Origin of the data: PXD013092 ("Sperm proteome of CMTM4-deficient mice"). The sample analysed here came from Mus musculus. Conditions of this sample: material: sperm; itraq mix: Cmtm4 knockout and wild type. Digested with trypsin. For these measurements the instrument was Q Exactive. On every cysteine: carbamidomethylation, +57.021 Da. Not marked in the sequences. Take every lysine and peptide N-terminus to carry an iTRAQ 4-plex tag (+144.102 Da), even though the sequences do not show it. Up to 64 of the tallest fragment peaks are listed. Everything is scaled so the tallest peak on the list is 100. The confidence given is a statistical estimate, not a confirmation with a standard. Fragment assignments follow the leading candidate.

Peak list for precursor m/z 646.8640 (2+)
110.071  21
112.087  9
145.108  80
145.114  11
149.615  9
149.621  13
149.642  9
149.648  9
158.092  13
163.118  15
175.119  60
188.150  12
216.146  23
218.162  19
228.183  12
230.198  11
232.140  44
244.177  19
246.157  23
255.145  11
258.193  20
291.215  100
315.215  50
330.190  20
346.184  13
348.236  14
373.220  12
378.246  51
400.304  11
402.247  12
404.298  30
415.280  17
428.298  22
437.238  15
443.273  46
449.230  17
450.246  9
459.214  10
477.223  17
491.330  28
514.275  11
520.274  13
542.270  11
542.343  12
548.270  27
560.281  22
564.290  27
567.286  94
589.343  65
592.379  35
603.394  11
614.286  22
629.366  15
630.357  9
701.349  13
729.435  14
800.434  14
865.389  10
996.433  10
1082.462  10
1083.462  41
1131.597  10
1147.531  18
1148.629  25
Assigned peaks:
110.071 → immonium H
145.108 → cleaved tag
218.162 → a1
246.157 → b1
291.215 → y1
378.246 → y2
450.246 → b3
491.330 → y3
564.290 → b4
592.379 → y4
701.349 → b5
729.435 → y5
Putative IDs:
  TFGNHTLSK: near certain, 99%
Mods: only the fixed ones
Elemental formula: C52[13C]6H93N15[15N]2O16
Precursor mass error: +0.5 ppm
Matched intensity: 28%
Cleavages seen: 7 of 8
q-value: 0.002
Protein's organism: Mus musculus
Neutral mass: 1291.713 Da
Order not shown by the fragments: F2-G3